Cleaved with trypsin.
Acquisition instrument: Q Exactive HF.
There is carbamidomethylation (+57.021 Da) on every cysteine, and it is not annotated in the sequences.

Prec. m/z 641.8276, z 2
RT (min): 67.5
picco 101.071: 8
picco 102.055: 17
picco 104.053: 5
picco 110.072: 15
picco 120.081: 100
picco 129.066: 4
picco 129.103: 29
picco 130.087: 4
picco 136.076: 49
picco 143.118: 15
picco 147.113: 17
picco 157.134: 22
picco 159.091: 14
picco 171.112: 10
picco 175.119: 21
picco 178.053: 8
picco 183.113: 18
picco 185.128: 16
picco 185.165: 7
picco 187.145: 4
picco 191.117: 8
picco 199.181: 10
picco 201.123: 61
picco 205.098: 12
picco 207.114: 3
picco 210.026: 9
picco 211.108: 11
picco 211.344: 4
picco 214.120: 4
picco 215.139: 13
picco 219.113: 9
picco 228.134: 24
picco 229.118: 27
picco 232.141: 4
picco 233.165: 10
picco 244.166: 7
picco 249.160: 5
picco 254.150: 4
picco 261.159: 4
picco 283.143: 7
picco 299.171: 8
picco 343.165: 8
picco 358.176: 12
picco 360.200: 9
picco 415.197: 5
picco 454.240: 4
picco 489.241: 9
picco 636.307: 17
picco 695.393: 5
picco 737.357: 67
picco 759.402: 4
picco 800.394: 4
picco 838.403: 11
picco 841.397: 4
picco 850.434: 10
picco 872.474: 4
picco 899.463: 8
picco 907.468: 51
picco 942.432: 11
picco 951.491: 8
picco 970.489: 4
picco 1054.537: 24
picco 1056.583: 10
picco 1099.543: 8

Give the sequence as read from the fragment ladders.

The precursor ion (m/z 641.8276, charge 2+) has a neutral mass of 1281.641 Da.

y series | from C-terminus | start H2O + H+ (19.018):
y1 175.119: +156.101 = R
y2 232.141: +57.022 = G
y3 360.200: +128.059 = Q
y4 489.241: +129.041 = E
y5 636.307: +147.066 = F
y6 737.357: +101.050 = T
y7 850.434: +113.077 = L/I
y8 907.468: +57.034 = G
y9 1054.537: +147.069 = F
Delta (MH+ - last y): 228.11 = a gap (could be D + L/I, or E + V, or M + P, in either order)

Partial sequence: [228.11]FGLTFEQGR. Read L as L or I.

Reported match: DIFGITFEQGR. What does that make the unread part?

228.11 Da is DI, whose residues add up to 228.111.
The peptide's calculated mass is 1281.635 Da.

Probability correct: 0.99
Fragment annotation:
101.071  imm Q
102.055  imm E
120.081  imm F
143.118  int GI-CO
171.112  int GI
175.119  y1
187.145  int IT-CO
201.123  a2
205.098  int FG
211.108  b2-H2O
215.139  int IT
229.118  b2
232.141  y2
233.165  int IF-CO
261.159  int IF
358.176  b3-H2O
360.200  y3
415.197  b4-H2O
454.240  y8^2+
489.241  y4
636.307  y5
737.357  y6
850.434  y7
907.468  y8
1054.537  y9